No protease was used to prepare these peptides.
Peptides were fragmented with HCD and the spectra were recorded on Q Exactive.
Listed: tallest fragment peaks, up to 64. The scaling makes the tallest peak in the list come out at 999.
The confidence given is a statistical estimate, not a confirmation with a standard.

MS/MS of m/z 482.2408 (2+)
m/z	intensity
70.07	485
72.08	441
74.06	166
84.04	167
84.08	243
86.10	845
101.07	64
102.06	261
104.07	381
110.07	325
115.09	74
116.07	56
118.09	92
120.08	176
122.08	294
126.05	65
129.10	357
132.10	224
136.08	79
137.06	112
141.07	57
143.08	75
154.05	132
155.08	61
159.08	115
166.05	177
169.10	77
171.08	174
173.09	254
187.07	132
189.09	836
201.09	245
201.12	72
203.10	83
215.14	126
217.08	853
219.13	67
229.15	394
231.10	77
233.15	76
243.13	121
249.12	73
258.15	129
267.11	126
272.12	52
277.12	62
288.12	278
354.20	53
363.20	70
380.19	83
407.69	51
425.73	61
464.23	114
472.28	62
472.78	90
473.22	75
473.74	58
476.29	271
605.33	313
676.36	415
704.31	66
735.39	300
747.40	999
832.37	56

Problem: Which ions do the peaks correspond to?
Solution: 363.20 is y3+ +RST, 476.29 is y4+ +L, 605.33 is y5+ +E, 676.36 is y6+ +A, 747.40 is y7+ +A, 217.08 is b2+ +SE, 288.12 is b3+ +A, 102.06 is y1-H2O+, 189.09 is a2+, 272.12 is int(EAA), 74.06 is immonium T, 84.04 is immonium E-H2O, 86.10 is immonium L/I

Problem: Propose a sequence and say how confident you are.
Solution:
1) SEAAELRST (99%)

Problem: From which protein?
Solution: PALM2-AKAP2 fusion protein (PALM2AKAP2, Q9Y2D5), residues 916 to 924.

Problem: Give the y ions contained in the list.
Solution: y3, y4, y5, y6 and y7.

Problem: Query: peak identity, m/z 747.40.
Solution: m/z 747.40 corresponds to y7+, i.e. the last 7 residues (AAELRST), charge 1+.

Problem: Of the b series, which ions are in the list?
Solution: b2 and b3.